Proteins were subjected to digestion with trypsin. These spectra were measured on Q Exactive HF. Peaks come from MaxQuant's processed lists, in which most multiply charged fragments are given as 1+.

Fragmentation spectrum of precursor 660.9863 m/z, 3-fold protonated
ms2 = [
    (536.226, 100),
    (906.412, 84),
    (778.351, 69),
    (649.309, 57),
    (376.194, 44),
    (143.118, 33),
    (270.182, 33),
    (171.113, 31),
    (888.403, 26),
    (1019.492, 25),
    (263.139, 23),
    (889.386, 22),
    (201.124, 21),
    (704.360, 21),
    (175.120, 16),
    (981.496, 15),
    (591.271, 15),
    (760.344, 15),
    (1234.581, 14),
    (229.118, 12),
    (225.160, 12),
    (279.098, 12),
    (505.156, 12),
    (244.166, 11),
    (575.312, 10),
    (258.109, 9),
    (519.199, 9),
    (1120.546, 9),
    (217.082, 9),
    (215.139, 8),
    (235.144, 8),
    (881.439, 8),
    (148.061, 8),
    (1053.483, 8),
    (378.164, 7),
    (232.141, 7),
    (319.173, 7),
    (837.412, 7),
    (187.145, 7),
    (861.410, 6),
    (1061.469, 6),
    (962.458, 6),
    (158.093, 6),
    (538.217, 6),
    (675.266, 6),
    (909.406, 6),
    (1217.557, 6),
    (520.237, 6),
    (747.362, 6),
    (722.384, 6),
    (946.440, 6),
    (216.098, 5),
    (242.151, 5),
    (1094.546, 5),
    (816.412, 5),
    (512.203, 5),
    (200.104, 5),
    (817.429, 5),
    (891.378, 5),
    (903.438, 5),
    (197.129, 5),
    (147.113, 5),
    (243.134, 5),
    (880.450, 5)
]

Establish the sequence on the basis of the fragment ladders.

A precursor at m/z 660.9863 with charge 3+ means a neutral mass of 1979.937 Da.

The y series is read from the C-terminus and starts from water plus a proton (19.018):
y1 175.120: +156.102 = R
y2 232.141: +57.021 = G
y3 319.173: +87.032 = S
y4 376.194: +57.021 = G
y5 536.226: +160.032 = C(+57.02)
y6 649.309: +113.083 = L/I
y7 778.351: +129.042 = E
y8 906.412: +128.061 = Q
y9 1019.492: +113.080 = L/I
y10 1120.546: +101.054 = T
y11 1234.581: +114.035 = N
Step from the last y ion to MH+: 746.36 = unidentified residues

From a start of one proton (1.007), the b ions read from the N-terminal end:
b2 171.113: +170.106 = a gap, perhaps A + V, or G + L/I
b3 270.182: +99.069 = V
b 747.362: +477.180 = unidentified residues
b 861.410: +114.048 = N
b 962.458: +101.048 = T

Combined: [170.106]V[477.180]NTLQELC[+57.0215]GSGR. These steps give only the mass of each gap. Mass does not tell L from I, so L stands for either.

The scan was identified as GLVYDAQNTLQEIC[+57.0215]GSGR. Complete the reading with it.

170.106: GL, 170.106 by calculation
477.180: YDAQ, 477.186 by calculation
Whole peptide: calculated 1979.937 Da, measured 1979.937.

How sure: 99%
Explained peaks: a2 = 143.118; y1-NH3 = 158.093; b2 = 171.113; y1 = 175.120; int(TL-CO) = 187.145; int(TL-H2O) = 197.129; int(AQ) = 200.104; int(TL) = 215.139; int(NT) = 216.098; y2 = 232.141; int(VY-CO) = 235.144; int(LQ) = 242.151; int(EI) = 243.134; int(QE) = 258.109; int(VY) = 263.139; b3 = 270.182; int(YD) = 279.098; y3 = 319.173; y4 = 376.194; int(VYD) = 378.164; y5-NH3 = 519.199; y5 = 536.226; y6 = 649.309; b7 = 747.362; y7-H2O = 760.344; y7 = 778.351; b8 = 861.410; y8-H2O = 888.403; y8-NH3 = 889.386; y8 = 906.412; b9 = 962.458; y9 = 1019.492; y10 = 1120.546; y11-NH3 = 1217.557; y11 = 1234.581